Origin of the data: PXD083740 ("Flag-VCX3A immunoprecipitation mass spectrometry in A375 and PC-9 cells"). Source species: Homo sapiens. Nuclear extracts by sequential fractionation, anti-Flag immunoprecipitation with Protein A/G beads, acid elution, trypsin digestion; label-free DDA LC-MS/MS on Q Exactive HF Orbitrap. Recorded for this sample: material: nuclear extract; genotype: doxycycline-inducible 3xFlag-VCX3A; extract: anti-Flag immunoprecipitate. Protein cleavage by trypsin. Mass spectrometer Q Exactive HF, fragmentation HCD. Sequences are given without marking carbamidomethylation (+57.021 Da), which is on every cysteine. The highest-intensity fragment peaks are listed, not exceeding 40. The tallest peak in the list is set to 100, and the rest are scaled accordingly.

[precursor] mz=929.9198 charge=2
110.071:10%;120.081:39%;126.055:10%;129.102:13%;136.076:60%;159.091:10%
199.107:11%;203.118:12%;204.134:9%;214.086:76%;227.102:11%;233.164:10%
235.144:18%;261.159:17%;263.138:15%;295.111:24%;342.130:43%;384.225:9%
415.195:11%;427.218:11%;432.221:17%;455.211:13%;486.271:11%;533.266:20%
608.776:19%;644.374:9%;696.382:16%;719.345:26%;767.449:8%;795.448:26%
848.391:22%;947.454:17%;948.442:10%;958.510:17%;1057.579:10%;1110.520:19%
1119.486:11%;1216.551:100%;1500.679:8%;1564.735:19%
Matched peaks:
120.081 imm. F
129.102 y1-H2O
136.076 imm. Y
159.091 imm. W
204.134 y2
295.111 b2
342.130 int(PED)
415.195 y4-NH3
432.221 y4
455.211 int(PEDI)
533.266 y5
719.345 y6
848.391 y7
947.454 y8
1110.520 y9
1564.735 y13
Match: FM(+15.99)PEDIYVEWTNNGK (0.99)
Calculated monoisotopic mass: 1857.8244 Da; Precursor mass error: +0.4 ppm; Intensity explained: 44%; Cleavages seen: 8 of 14; Cleavage: one end was not made by the enzyme